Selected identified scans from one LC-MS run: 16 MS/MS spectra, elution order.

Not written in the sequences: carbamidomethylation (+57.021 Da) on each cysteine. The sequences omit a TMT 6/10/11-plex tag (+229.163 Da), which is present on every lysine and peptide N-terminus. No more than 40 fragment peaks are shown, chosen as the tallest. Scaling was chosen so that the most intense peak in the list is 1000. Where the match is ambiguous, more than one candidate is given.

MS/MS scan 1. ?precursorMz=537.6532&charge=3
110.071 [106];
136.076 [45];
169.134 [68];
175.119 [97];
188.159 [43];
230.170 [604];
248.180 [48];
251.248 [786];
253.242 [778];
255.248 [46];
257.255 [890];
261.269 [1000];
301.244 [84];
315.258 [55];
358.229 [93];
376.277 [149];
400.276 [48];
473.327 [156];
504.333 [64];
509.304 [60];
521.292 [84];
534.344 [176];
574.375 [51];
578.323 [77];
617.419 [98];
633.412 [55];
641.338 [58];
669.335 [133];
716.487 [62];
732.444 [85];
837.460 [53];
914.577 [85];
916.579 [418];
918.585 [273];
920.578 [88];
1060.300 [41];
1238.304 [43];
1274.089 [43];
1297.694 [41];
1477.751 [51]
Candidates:
#1 HAACPVLVGTK: 90%
Precursor error: -0.1 ppm
Neutral mass: 1609.938 Da
Identified fragments:
110.07  Imm-H
230.17  tag ion
376.28  y1
509.30  b3
534.34  y3
633.41  y4
641.34  a4
669.34  b4

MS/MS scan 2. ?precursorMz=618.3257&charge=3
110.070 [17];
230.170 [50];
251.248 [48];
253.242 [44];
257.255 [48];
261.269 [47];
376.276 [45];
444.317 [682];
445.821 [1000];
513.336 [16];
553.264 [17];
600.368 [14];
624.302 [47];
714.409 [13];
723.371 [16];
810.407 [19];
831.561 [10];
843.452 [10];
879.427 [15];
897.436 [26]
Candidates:
#1 YCAVSSIENSHK: 90%
Precursor error: -0.1 ppm
Neutral mass: 1851.955 Da
Identified fragments:
110.07  Imm-H
230.17  tag ion
376.28  y1
513.34  y2
553.26  b2
600.37  y3
624.30  b3
714.41  y4
723.37  b4
810.41  b5
843.45  y5
879.43  b6-H2O
897.44  b6

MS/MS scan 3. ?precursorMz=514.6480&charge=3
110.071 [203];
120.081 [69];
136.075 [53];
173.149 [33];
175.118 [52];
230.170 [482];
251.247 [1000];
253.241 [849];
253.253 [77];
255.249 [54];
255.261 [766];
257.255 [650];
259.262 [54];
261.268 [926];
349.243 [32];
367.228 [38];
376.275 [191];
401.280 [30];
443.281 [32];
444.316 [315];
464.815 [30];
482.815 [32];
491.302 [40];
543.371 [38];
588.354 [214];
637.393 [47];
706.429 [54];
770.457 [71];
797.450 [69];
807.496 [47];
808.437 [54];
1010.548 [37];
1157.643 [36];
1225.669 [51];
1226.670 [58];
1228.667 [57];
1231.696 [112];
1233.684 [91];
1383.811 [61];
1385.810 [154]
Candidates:
#1 FKGYPDK: 90%
Precursor error: -0.0 ppm
Neutral mass: 1540.922 Da
Identified fragments:
120.08  Imm-F
136.08  Imm-Y
230.17  tag ion
349.24  a1
376.28  y1
491.30  y2
588.35  y3
808.44  y5

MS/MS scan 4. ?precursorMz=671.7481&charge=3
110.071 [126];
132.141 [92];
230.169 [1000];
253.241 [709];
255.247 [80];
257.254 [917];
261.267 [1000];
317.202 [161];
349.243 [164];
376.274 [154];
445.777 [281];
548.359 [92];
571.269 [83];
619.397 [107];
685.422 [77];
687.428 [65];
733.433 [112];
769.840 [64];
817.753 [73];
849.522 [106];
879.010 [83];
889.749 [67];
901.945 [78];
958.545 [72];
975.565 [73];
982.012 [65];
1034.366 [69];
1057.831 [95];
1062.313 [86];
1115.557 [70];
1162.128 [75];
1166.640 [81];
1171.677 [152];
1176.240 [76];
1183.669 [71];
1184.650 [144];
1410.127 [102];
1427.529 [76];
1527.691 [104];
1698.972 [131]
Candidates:
#1 SPAKPVLENAATK: 90%
Precursor error: -0.7 ppm
Neutral mass: 2012.222 Da
Identified fragments:
230.17  tag ion
317.20  b1
376.27  y1
548.36  y3
619.40  y4
733.43  y5
958.55  y7-NH3
975.57  y7
1171.68  y9

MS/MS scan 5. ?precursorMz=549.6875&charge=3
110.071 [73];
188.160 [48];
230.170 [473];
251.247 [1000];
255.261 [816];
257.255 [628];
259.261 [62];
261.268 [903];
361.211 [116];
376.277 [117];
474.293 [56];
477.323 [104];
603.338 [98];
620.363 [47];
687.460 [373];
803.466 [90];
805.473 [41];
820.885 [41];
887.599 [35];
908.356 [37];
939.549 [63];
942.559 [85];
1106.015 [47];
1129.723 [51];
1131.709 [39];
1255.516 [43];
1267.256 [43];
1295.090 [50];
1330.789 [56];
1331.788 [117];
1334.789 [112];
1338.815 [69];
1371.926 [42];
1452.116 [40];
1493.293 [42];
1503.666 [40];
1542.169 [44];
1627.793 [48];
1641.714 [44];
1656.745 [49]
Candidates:
#1 MIEKPITK: 90%
Precursor error: -0.2 ppm
Neutral mass: 1646.041 Da
Identified fragments:
230.17  tag ion
361.21  b1
376.28  y1
474.29  b2
477.32  y2
603.34  b3
687.46  y4

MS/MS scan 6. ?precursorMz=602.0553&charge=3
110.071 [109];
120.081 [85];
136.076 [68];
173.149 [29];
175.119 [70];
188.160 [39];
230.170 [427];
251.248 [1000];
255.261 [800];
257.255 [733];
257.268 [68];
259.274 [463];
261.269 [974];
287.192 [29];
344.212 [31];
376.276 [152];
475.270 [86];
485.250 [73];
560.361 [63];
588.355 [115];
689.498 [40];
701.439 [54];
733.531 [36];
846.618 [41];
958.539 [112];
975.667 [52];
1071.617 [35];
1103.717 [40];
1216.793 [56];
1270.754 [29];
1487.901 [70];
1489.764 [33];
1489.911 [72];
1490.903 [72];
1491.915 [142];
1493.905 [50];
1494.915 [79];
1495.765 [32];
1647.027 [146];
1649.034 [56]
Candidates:
#1 GTSILQELKK: 90%
Precursor error: +0.1 ppm
Neutral mass: 1803.144 Da
Identified fragments:
230.17  tag ion
287.19  b1
376.28  y1
475.27  b3
560.36  a4
588.36  b4
701.44  b5
733.53  y2
846.62  y3
958.54  b7
975.67  y4
1071.62  b8
1103.72  y5
1216.79  y6

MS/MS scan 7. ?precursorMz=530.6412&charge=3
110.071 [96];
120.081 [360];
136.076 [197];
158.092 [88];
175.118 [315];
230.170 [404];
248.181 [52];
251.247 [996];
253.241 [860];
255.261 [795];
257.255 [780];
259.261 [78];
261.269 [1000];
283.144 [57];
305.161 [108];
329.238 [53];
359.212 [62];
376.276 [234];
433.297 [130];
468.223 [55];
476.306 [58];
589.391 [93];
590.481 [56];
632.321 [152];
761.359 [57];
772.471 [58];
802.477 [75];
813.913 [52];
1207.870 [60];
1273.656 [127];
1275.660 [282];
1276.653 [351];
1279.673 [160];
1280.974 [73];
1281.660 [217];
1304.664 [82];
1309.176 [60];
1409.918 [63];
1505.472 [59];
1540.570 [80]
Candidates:
#1 EKLEFYFR: 99%
Precursor error: -0.1 ppm
Neutral mass: 1588.902 Da
Identified fragments:
120.08  Imm-F
136.08  Imm-Y
158.09  y1-NH3
175.12  y1
230.17  tag ion
305.16  y2-NH3
359.21  b1
468.22  y3-NH3
632.32  y4
761.36  y5

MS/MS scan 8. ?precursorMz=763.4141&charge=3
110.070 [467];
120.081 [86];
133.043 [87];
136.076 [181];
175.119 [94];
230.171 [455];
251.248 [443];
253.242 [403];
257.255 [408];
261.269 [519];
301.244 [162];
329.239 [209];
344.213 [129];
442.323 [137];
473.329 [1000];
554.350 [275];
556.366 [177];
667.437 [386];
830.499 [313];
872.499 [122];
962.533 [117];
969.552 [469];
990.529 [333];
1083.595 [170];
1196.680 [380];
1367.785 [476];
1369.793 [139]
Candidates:
#1 NPLIYCHFAQGIGDPK: 90%
Precursor error: +0.7 ppm
Neutral mass: 2287.220 Da
Identified fragments:
110.07  Imm-H
120.08  Imm-F
133.04  Imm-C(cam)
136.08  Imm-Y
230.17  tag ion
344.21  b1
473.33  y2
554.35  b3
667.44  b4
830.50  b5
962.53  a6
990.53  b6

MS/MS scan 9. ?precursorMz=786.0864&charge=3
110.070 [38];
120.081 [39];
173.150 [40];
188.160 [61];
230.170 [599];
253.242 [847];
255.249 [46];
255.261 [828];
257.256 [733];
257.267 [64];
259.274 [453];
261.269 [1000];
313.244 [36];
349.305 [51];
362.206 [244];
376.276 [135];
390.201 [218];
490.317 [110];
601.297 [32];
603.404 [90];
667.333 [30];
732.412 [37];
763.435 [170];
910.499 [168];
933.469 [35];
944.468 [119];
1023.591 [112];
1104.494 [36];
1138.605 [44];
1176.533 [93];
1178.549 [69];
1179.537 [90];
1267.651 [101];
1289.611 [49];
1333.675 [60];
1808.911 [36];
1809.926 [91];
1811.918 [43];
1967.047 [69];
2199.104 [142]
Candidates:
#1 CPNMKEDIFCLNK: 99%
Precursor error: +0.7 ppm
Neutral mass: 2355.237 Da
Identified fragments:
120.08  Imm-F
230.17  tag ion
362.21  a1
376.28  y1
390.20  b1
490.32  y2
601.30  b3
603.40  y3
667.33  b7++
763.44  y4
910.50  y5
944.47  int(PNMKED)
1023.59  y6
1138.61  y7
1267.65  y8
1333.68  b7
1967.05  y12

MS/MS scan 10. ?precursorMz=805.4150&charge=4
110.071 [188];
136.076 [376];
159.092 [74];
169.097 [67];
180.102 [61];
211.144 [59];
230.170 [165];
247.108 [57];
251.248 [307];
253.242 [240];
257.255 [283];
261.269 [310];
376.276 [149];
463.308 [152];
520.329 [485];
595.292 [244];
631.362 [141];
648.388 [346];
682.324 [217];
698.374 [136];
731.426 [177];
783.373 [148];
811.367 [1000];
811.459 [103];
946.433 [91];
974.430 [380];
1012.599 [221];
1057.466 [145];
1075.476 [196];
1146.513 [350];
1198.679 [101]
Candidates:
#1 SYDSEYTAPLVNHHIWPALM[+15.9949]QGSK: 85%
Precursor error: +1.1 ppm
Neutral mass: 3217.631 Da
Identified fragments:
110.07  Imm-H
136.08  Imm-Y
159.09  Imm-W
169.10  int(AP)
211.14  int(PL)
230.17  tag ion
376.28  y1
463.31  y2
520.33  y3
595.29  b3
631.36  y4-NH3
648.39  y4
682.32  b4
698.37  int(PLVNHH)
731.43  y5-CH4SO
783.37  a5
811.37  b5
946.43  a6
974.43  b6
1012.60  y8-CH4SO
1057.47  b7-H2O
1075.48  b7
1146.51  b8
1198.68  y9-CH4SO

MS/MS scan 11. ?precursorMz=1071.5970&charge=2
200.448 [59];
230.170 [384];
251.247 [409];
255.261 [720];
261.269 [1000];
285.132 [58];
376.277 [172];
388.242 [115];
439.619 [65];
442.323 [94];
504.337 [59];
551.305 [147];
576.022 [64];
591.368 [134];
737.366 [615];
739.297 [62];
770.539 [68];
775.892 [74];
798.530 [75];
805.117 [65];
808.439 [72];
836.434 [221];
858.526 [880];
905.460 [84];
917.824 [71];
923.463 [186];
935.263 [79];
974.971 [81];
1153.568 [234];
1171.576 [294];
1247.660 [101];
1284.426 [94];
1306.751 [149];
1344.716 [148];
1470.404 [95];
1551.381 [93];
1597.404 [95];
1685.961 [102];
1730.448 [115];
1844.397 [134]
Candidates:
#1 GTYADVSFTLPGLSQK: 99%
Precursor error: +0.9 ppm
Neutral mass: 2141.179 Da
Identified fragments:
230.17  tag ion
376.28  y1
388.24  b2
504.34  y2
551.31  b3
591.37  y3
737.37  b5
808.44  a6
836.43  b6
858.53  y6
905.46  b7-H2O
923.46  b7
1153.57  b9-H2O
1171.58  b9
1306.75  y10

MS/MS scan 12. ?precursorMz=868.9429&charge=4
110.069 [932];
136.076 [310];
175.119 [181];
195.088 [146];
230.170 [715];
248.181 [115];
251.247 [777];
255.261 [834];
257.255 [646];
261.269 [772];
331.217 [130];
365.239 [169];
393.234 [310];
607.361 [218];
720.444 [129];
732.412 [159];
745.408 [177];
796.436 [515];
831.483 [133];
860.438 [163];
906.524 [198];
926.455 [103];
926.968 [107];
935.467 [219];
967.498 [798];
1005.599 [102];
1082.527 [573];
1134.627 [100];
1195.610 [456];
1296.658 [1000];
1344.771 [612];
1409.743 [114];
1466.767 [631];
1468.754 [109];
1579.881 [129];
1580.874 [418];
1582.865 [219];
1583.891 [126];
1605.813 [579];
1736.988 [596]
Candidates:
#1 TWLDDKEGSDYTHGITLDGNPYTFLR: 99%
Precursor error: +2.1 ppm
Neutral mass: 3471.742 Da
Identified fragments:
110.07  Imm-H
136.08  Imm-Y
175.12  y1
195.09  int(HG)
230.17  tag ion
331.22  b1
745.41  b4
796.44  y6
860.44  b5
926.46  b12-H2O++
935.47  b12++
967.50  y8
1082.53  y9
1195.61  y10
1296.66  y11
1409.74  y12
1466.77  y13
1605.81  b10

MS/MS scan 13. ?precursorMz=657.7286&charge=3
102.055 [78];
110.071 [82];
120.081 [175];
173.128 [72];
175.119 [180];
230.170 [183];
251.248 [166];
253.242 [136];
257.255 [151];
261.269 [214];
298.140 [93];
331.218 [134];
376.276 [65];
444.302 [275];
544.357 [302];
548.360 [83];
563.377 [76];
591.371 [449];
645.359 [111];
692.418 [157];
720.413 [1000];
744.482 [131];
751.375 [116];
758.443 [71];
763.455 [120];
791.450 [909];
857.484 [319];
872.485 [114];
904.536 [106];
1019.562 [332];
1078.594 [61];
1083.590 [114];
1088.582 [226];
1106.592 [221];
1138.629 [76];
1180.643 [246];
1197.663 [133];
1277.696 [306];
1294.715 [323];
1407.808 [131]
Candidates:
#1 CLAALNLEIPVTAK: 90%
Precursor error: -0.0 ppm
Neutral mass: 1970.164 Da
Identified fragments:
102.06  Imm-E
230.17  tag ion
376.28  y1
548.36  y3
645.36  b4
744.48  y5
758.44  b5
872.49  b6

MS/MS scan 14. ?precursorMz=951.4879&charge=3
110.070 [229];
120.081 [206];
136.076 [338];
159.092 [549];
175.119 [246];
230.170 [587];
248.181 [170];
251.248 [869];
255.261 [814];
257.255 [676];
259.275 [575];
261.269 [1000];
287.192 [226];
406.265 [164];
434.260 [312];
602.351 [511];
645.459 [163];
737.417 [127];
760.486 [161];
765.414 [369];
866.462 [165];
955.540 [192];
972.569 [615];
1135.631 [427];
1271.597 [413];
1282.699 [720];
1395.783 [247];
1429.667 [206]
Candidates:
#1 GFPAYTTSCGWLFYPDDKIR: 99%
Precursor error: +0.3 ppm
Neutral mass: 2851.442 Da
Identified fragments:
120.08  Imm-F
136.08  Imm-Y
159.09  Imm-W
175.12  y1
230.17  tag ion
287.19  b1
406.27  a2
434.26  b2
602.35  b4
645.46  y3
737.42  a5
760.49  y4
765.41  b5
866.46  b6
955.54  y6-NH3
972.57  y6
1135.63  y7
1271.60  b10
1282.70  y8
1395.78  y9

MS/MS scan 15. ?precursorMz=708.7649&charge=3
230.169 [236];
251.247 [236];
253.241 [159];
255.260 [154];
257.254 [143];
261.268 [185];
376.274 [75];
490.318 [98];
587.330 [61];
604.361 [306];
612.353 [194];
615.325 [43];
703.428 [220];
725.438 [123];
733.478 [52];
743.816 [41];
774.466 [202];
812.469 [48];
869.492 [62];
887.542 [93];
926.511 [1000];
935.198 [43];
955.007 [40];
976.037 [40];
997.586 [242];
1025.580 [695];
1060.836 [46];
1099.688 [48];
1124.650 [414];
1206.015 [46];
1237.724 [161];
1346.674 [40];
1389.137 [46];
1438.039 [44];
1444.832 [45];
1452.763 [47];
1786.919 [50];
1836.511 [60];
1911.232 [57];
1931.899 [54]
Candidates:
#1 LGPDISGGVVLLAVNNK: 99%
Precursor error: +0.4 ppm
Neutral mass: 2123.273 Da
Identified fragments:
230.17  tag ion
376.27  y1
490.32  y2
587.33  y3-NH3
604.36  y3
612.35  b4
703.43  y4
725.44  b5
774.47  y5
812.47  b6
869.49  b7
887.54  y6
926.51  b8
997.59  a9
1025.58  b9
1124.65  b10
1237.72  b11

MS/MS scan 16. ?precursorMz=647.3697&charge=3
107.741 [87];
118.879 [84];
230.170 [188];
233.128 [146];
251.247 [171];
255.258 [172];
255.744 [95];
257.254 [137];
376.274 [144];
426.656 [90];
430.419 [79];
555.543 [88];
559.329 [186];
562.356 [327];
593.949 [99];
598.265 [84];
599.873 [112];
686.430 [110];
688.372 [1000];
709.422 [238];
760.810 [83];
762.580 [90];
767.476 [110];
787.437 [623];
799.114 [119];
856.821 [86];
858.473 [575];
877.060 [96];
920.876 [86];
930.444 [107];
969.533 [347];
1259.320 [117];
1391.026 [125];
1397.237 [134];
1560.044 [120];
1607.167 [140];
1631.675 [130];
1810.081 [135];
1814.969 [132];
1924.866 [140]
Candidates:
#1 DTLEVALPYFWK: 99%
Precursor error: +0.6 ppm
Neutral mass: 1939.087 Da
Identified fragments:
230.17  tag ion
376.27  y1
559.33  b3
562.36  y2
688.37  b4
709.42  y3
787.44  b5
858.47  b6
969.53  y5

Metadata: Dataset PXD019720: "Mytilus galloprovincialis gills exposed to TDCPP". This sample is of Mytilus galloprovincialis origin. The sample: run type: fraction series; material: gills; mixed conditions: control, solvent control (acetone) and TDCPP 10 µg/L at 7 and 28 days; extract: high pH reversed-phase peptide fraction; fraction: fraction 7. Digested with trypsin. Measured on LTQ Orbitrap Elite.